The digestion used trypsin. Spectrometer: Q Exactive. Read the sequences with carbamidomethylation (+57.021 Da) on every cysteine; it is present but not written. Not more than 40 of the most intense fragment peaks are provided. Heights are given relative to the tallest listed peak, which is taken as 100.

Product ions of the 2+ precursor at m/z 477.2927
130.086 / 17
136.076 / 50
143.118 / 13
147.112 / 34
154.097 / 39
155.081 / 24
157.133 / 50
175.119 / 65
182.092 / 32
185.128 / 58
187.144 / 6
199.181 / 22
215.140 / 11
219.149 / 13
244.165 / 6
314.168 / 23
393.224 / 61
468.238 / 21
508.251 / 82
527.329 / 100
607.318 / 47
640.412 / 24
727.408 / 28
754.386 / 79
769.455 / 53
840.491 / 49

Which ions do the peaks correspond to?
157.133 → a2
175.119 → y1
185.128 → b2
314.168 → b3
527.329 → y5
640.412 → y6
769.455 → y7
840.491 → y8

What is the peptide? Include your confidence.
LAQ(deam)LGVPVR (confidence 0.99)

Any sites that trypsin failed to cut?
No site was missed.